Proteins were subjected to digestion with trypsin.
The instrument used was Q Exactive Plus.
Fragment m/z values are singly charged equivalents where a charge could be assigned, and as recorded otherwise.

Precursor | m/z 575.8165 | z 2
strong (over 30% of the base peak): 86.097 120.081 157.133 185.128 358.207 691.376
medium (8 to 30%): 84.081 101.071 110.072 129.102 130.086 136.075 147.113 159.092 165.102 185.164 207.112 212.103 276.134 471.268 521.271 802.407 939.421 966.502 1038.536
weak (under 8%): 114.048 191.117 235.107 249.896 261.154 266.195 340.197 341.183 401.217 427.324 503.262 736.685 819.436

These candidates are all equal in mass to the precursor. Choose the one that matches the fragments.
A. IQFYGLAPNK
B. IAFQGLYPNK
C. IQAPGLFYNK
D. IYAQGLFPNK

Candidate B: IAFQGLYPNK. Count of matched b and y ions: 3 for A, 8 for B, 2 for C and 3 for D.

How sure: 99%
Fragment matches:
  86.097 imm. L/I
  120.081 imm. F
  358.207 y3+
  691.376 y6+
  157.133 a2+
  185.128 b2+
  129.102 y1-H2O+
  136.075 imm. Y
  84.081 imm. K-NH3
  276.134 internal FQ
  802.407 y7-NH3+
  966.502 y8+
  147.113 y1+
  212.103 internal PN
  101.071 imm. Q
  521.271 y4+
  130.086 y1-NH3+
  819.436 y7+
  340.197 y3-H2O+
  341.183 y3-NH3+
  503.262 y4-H2O+
  261.154 y2+